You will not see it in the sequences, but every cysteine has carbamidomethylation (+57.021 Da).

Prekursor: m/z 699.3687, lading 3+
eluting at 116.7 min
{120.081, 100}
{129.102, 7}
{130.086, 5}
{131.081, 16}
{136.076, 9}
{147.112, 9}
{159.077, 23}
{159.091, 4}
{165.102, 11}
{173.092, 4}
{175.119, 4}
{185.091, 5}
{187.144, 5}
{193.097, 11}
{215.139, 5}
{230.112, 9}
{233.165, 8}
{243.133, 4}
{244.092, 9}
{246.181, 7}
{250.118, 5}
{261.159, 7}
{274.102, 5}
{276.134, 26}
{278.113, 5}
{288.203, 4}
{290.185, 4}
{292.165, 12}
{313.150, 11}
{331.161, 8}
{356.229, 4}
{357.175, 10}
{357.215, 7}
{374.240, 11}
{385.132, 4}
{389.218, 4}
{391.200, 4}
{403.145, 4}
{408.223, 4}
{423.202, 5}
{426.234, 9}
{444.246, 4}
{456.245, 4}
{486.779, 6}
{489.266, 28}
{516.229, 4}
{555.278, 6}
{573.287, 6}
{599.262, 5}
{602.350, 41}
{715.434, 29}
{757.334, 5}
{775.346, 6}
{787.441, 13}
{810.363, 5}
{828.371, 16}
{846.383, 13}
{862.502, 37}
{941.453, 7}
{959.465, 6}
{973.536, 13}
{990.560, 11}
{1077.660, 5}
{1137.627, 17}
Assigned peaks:
- 147.112: y1 +K
- 246.181: y2 +V
- 374.240: y3 +Q
- 489.266: y4 +D
- 602.350: y5 +I
- 715.434: y6 +I
- 862.502: y7 +F
- 990.560: y8 +Q
- 1137.627: y9 +F
- 159.077: b2 +SA
- 230.112: b3 +A
- 331.161: b4 +T
- 444.246: b5 +L
- 573.287: b6 +E
- 775.346: b8 +SD
- 846.383: b9 +A
- 959.465: b10 +I
- 129.102: y1-H2O
- 130.086: y1-NH3
- 356.229: y3-H2O
- 357.215: y3-NH3
- 973.536: y8-NH3
- 486.779: y8-H2O^2
- 313.150: b4-H2O
- 426.234: b5-H2O
- 555.278: b6-H2O
- 757.334: b8-H2O
- 828.371: b9-H2O
- 941.453: b10-H2O
- 131.081: a2
- 173.092: int AT
- 187.144: int TL-CO
- 215.139: int TL
- 233.165: int IF-CO
- 243.133: int LE
- 244.092: int DQ
- 261.159: int IF
- 274.102: int SDA
- 276.134: int FQ
- 357.175: int IDQ
- 389.218: int IFQ
- 403.145: int ESDA
- 423.202: int FQF
- 456.245: int IDQV
- 120.081: F immonium
First choice: SAATLESDAIFQFIIDQVK
How sure: 0.99
Close rivals: n/a
Mods: none
Molecular formula: C95H150N22O31
Monoisotopic mass: 2095.0837 Da
Explained intensity: 83%
Bond coverage: 16 of 18
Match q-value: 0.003
From protein: Peroxisomal multifunctional enzyme type 2 (GEV33_008911, A0A8J6H888)
Neutral mass: 2095.084 Da
Specificity: one end was not made by the enzyme
Order not fixed by the main ion series: S1-A2, S7-D8

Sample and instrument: Material from Tenebrio molitor was analysed. Protease used: trypsin. Acquisition: HCD on Q Exactive HF.